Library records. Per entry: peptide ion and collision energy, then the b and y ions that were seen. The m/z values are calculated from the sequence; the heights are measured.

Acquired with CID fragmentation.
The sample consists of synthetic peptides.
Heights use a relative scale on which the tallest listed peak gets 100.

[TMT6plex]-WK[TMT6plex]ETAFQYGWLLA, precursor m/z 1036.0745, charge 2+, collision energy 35
611.355 1 b6²⁺
675.385 13 b7²⁺
756.916 13 b8²⁺
773.507 1 b2
785.427 30 b9²⁺
850.446 1 y7
878.467 66 b10²⁺
902.550 3 b3
935.009 100 b11²⁺
991.551 72 b12²⁺
997.514 1 y8
1003.598 2 b4
1074.635 3 b5
1221.703 4 b6
1349.762 5 b7
1512.825 1 b8

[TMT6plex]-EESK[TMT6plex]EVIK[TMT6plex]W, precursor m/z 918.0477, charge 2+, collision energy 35
359.213 4 b1
488.255 5 b2
531.298 4 b5²⁺
562.355 19 y2
575.287 2 b3
580.832 3 b6²⁺
630.908 2 y6²⁺
637.374 4 b7²⁺
674.424 17 y7²⁺
675.439 10 y3
738.945 20 y8²⁺
774.508 11 y4
816.003 100 b8²⁺
903.550 5 y5
932.545 4 b4
1061.588 17 b5
1160.656 17 b6
1260.808 2 y6
1273.740 20 b7
1347.840 7 y7
1476.883 5 y8

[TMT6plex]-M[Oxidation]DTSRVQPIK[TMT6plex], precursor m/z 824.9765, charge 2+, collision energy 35
376.276 37 y1
377.206 11 b1
418.710 2 b5²⁺
485.324 7 y6²⁺
489.360 3 y2
492.233 19 b2
528.840 12 y7²⁺
532.274 4 b7²⁺
579.364 100 y8²⁺
580.800 7 b8²⁺
586.413 60 y3
593.280 5 b3
636.877 32 y9²⁺
680.312 2 b4
714.471 28 y4
813.540 14 y5
836.413 3 b5
935.482 4 b6
969.641 4 y6
1056.673 5 y7
1063.540 32 b7
1157.720 44 y8
1160.593 17 b8
1272.747 10 y9
1273.677 22 b9

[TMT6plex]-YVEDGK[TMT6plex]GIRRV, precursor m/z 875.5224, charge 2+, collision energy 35
393.234 2 b1
492.302 2 b2
507.840 7 y7²⁺
565.354 2 y8²⁺
621.345 11 b3
629.875 1 y9²⁺
736.371 100 b4
738.932 4 b9²⁺
816.983 33 b10²⁺
1014.673 76 y7
1129.700 3 y8
1476.858 1 b9

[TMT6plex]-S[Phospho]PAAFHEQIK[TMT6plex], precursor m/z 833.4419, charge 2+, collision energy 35
376.276 32 y1
397.169 37 b1
442.264 1 y5²⁺
460.715 1 b6²⁺
489.360 5 y2
494.221 1 b2
515.798 2 y6²⁺
551.316 2 y7²⁺
565.258 3 b3
586.835 4 y8²⁺
589.266 5 b8²⁺
617.418 20 y3
635.361 11 y9²⁺
636.296 18 b4
645.808 20 b9²⁺
746.461 18 y4
883.520 26 y5
920.423 8 b6
1030.588 34 y6
1049.465 10 b7
1101.625 13 y7
1172.662 3 y8
1269.715 100 y9
1290.608 14 b9

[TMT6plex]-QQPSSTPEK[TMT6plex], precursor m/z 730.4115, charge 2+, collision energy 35
358.229 45 b1
376.276 30 y1
486.287 76 b2
487.771 4 y7²⁺
505.318 9 y2
551.801 5 y8²⁺
583.340 7 b3
602.371 79 y3
670.372 13 b4
703.419 28 y4
757.404 7 b5
790.451 9 y5
858.452 27 b6
877.483 7 y6
955.505 1 b7
974.536 100 y7
1084.547 20 b8
1102.594 13 y8

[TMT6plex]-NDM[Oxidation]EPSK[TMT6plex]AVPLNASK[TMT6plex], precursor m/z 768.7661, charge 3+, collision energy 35
376.276 6 y1
459.240 19 b2
463.308 6 y2
534.345 6 y3
606.275 6 b3
638.834 10 b7²⁺
648.388 13 y4
674.353 32 b8²⁺
693.448 6 y9²⁺
723.887 68 b9²⁺
735.318 16 b4
736.964 94 y10²⁺
785.490 39 y11²⁺
828.955 6 b11²⁺
858.525 100 y6
885.977 3 b12²⁺
921.495 6 b13²⁺
923.529 19 y13²⁺
957.593 6 y7
965.011 3 b14²⁺
981.043 3 y14²⁺
1028.630 6 y8

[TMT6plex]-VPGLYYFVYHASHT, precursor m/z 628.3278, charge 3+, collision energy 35
257.124 4 y2
329.239 8 b1
344.156 4 y3
358.162 8 y6²⁺
407.696 19 y7²⁺
415.194 8 y4
426.291 8 b2
481.230 15 y8²⁺
483.313 8 b3
552.253 27 y5
562.762 19 y9²⁺
596.397 62 b4
715.316 46 y6
729.346 12 y12²⁺
734.895 27 b10²⁺
759.460 100 b5
770.414 31 b11²⁺
777.872 12 y13²⁺
814.384 85 y7
882.459 12 b13²⁺
922.524 42 b6
961.453 23 y8
1069.592 19 b7
1124.516 4 y9
1168.660 8 b8
1331.724 8 b9

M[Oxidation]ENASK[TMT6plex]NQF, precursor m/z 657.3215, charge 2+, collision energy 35
277.085 14 b2
294.145 5 y2
391.128 15 b3
408.188 15 y3
426.742 3 y5²⁺
453.731 2 b6²⁺
462.165 23 b4
510.753 13 b7²⁺
519.282 18 y7²⁺
549.197 18 b5
574.782 100 b8²⁺
583.804 9 y8²⁺
765.446 22 y4
852.478 41 y5
906.455 38 b6
923.515 22 y6
1020.498 14 b7
1037.558 18 y7

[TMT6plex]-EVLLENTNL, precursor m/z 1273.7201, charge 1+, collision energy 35
359.213 3 b1
458.281 19 b2
571.365 34 b3
684.449 33 b4
813.492 56 b5
816.446 2 y7
915.515 5 y8
927.535 33 b6
1028.583 33 b7
1142.625 100 b8

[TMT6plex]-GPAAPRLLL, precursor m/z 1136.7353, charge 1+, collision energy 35
384.244 3 b2
455.282 36 b3
526.319 100 b4
611.424 31 y5
623.371 3 b5
682.461 14 y6
753.498 2 y7
779.473 50 b6
850.551 24 y8
892.557 24 b7
1005.641 75 b8

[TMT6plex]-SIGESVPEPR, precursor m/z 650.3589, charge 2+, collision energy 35
272.172 71 y2
317.202 6 b1
430.286 3 b2
487.308 3 b3
498.267 10 y4
597.336 11 y5
616.350 16 b4
684.367 16 y6
703.382 11 b5
802.451 33 b6
813.410 2 y7
870.432 13 y8
983.516 6 y9
1028.546 100 b8
1125.599 3 b9

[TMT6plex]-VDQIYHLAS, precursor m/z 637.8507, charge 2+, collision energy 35
427.230 4 y4
444.266 5 b2
493.269 91 b6²⁺
549.811 88 b7²⁺
572.324 4 b3
585.329 100 b8²⁺
590.293 3 y5
685.408 7 b4
831.436 2 y7
848.472 24 b5
985.530 5 b6